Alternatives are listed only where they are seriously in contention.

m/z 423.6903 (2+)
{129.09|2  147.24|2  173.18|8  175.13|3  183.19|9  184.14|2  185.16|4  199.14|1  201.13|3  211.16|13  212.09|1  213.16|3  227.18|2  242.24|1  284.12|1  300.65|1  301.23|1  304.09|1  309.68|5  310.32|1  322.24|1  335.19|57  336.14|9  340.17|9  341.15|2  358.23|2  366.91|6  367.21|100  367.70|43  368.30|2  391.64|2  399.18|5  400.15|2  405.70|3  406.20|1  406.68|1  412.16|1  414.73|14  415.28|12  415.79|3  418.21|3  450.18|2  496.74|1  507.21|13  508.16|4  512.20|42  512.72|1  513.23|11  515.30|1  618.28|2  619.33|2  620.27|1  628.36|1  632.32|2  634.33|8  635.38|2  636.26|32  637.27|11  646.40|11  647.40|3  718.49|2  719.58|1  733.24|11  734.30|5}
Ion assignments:
m/z 175.13: y1
m/z 335.19: y2
m/z 507.21: y4
m/z 636.26: y5
m/z 733.24: y6
m/z 367.21: y6^2
m/z 211.16: b2
m/z 340.17: b3
m/z 512.20: b5
m/z 309.68: y5-H2O^2
m/z 183.19: a2
m/z 414.73: parent-H2O^2
m/z 508.16: y4+i
m/z 637.27: y5+i
m/z 734.30: y6+i
Sequences that fit: {"LPEGDC[Carbamidomethyl]R": "very strong"}
Elemental formula: C33H55N11O13S | Monoisotopic mass: 845.3702 Da | Explained intensity: 64% | From protein: ADF-H domain-containing protein (AB1Y20_012498, A0AB34ILJ6) | Position in protein: 70-76 | Taxon: Prymnesium parvum | Precursor neutral mass: 845.366 Da

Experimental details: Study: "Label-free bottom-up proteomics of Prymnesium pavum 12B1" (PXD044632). Sample source (organism): Prymnesium parvum. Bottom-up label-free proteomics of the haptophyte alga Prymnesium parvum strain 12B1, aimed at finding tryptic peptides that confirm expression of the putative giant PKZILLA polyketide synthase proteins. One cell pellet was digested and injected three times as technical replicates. The sample: strain: 12B1; material: lyophilized cell pellet; extract: tryptic peptides (urea/SDS lysate). Cleavage enzyme: trypsin. MS instrument: Orbitrap Fusion | fragmentation: CID. Fragments were measured at unit resolution, so match them within 0.5 m/z.